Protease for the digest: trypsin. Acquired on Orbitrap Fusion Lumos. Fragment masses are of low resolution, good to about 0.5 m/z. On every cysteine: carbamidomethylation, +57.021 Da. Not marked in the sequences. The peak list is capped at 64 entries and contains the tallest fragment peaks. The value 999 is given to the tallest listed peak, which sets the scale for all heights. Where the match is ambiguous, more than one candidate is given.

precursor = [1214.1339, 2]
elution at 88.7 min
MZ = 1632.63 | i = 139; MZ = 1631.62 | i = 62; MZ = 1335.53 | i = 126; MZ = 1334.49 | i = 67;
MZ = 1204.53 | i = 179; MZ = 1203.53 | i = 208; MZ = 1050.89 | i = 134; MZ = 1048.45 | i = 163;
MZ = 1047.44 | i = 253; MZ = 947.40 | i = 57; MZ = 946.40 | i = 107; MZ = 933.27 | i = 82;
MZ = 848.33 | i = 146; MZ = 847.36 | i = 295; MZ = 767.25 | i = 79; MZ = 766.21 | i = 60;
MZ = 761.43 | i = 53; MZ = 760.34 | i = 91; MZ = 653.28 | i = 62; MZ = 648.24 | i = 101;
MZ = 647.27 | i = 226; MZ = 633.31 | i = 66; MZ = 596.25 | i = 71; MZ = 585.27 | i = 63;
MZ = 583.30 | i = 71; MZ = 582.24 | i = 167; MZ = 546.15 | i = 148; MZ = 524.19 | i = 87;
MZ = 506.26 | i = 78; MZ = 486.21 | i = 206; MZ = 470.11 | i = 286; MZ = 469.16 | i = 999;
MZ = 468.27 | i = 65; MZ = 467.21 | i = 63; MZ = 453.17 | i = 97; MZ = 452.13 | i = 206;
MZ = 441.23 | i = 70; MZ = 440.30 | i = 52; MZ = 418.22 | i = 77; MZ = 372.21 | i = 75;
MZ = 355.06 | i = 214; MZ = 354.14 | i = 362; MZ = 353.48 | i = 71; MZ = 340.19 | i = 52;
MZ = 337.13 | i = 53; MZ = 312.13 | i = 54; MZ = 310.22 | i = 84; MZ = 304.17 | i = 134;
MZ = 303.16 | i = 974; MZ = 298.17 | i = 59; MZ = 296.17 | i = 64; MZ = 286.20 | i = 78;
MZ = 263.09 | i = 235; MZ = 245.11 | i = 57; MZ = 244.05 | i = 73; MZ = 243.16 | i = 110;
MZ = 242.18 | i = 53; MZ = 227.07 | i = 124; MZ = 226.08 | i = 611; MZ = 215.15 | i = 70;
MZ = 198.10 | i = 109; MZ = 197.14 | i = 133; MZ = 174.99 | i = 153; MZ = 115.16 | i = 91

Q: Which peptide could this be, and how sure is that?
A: ITLPQQDPSLMGVTVSITGADQR (firm)

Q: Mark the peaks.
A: y1 174.99; b2-H2O 197.14; b2 215.15; y2-NH3 286.20; y2 303.16; b3-H2O 310.22; y3 418.22; y5 546.15; y6 647.27; y6 M+1 648.24; a6 653.28; y7 760.34; y7 M+1 761.43; y8 847.36; y8 M+1 848.33; y9 946.40; y9 M+1 947.40; y10 1047.44; y10 M+1 1048.45; y20²⁺ 1050.89; y12 1203.53; y12 M+1 1204.53; y13 1334.49; y16 1631.62

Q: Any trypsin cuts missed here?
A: Zero.

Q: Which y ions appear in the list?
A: y1, y2, y3, y5, y6, y7, y8, y9, y10, y12, y13, y16 and y20.